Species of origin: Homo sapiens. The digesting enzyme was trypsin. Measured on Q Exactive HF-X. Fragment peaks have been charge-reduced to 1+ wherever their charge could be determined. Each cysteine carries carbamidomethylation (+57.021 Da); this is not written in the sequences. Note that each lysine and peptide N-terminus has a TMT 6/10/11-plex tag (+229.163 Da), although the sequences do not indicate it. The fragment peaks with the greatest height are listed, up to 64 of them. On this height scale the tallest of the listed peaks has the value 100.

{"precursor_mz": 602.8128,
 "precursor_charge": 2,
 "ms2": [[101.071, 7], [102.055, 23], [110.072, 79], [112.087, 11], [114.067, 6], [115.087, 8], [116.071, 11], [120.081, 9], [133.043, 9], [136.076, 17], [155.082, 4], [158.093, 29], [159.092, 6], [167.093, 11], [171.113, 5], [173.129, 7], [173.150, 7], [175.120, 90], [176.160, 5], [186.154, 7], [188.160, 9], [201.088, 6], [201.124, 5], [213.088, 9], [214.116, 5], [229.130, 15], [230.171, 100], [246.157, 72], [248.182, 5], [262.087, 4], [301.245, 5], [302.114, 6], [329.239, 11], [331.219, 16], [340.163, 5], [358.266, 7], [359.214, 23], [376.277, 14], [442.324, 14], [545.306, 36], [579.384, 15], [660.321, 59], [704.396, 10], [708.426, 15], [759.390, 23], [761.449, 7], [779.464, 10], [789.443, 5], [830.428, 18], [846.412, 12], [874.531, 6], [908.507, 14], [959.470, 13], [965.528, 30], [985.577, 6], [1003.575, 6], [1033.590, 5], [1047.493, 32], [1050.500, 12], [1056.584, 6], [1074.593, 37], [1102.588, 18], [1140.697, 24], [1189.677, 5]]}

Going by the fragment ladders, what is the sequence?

The precursor, m/z 602.8128 with charge state 2+, has neutral mass 1203.611 Da.

y-ion ladder, read starting at the C-terminus, from H2O plus a proton (19.018):
y1 175.120: +156.102 = R
y2 246.157: +71.037 = A
y 545.306: +299.149 = a gap that may be L/I + W (this step gives no order)
y 846.412: +301.106 = a gap that may be D + W (this step gives no order)
Between the last y ion and the whole peptide (MH+): 358.21 = E with the terminal +229.16

The b series goes from the N-terminus, and its starting value is a proton (1.007):
b1 359.214: +358.207 = E with the terminal +229.16
b3 660.321: +301.107 = a gap that may be D + W (this step gives no order)
b4 759.390: +99.069 = V
b5 830.428: +71.038 = A
b6 959.470: +129.042 = E
Last b ion to MH+ minus water: 227.14 = a gap that may be A + R, or L/I + N, or Q + V (this step gives no order)

Result: E{301.107}VAEAR, incomplete where a mass is shown.

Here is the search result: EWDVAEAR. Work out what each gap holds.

WD accounts for the 301.107 gap (calc. 301.106).
Peptide mass: 1203.609 Da (calculated).

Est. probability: 99%
Annotated peaks: 175.120 -> y1, 246.157 -> y2, 545.306 -> y5, 846.412 -> y7, 359.214 -> b1, 660.321 -> b3, 759.390 -> b4, 830.428 -> b5, 959.470 -> b6, 158.093 -> y1-NH3, 229.130 -> y2-NH3, 331.219 -> a1, 102.055 -> imm. E, 112.087 -> imm. R-NH3, 159.092 -> imm. W, 230.171 -> tag ion